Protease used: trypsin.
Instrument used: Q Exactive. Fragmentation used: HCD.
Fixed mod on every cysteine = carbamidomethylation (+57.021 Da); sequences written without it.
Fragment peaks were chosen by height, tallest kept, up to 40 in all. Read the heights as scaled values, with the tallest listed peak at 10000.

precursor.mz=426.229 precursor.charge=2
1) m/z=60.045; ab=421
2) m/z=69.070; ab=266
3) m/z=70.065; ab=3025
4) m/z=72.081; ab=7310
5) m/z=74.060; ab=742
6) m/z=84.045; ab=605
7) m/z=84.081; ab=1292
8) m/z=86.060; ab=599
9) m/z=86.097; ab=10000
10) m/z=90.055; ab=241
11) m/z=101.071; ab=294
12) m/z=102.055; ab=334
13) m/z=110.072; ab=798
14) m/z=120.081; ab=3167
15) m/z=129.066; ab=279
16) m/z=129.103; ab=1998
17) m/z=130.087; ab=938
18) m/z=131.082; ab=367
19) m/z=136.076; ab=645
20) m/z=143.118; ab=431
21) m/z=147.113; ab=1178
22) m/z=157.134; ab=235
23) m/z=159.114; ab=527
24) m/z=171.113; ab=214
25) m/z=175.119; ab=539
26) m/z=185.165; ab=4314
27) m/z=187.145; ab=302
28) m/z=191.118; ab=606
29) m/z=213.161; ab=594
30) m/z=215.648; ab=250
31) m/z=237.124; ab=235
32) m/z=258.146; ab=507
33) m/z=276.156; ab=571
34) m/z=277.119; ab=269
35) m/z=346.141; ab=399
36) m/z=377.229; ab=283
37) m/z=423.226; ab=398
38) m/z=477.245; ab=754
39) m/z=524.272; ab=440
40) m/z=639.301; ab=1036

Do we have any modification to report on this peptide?
None.

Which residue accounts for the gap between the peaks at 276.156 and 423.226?
The two peaks differ by 147.070; this matches phenylalanine (F), residue mass 147.068.

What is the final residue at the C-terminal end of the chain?
K, lysine.

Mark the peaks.
72.081 is V immonium, 74.060 is T immonium, 84.045 is E-18 immonium, 84.081 is K-17 immonium, 86.097 is L/I immonium, 102.055 is E immonium, 120.081 is F immonium, 129.103 is y1-18, 130.087 is y1-17, 147.113 is y1, 185.165 is a2, 213.161 is b2, 258.146 is y2-18, 276.156 is y2, 277.119 is FE internal, 423.226 is y3, 524.272 is y4, 639.301 is y5

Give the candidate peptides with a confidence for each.
VIDTFEK
Confidence: confident
Other contenders: none in contention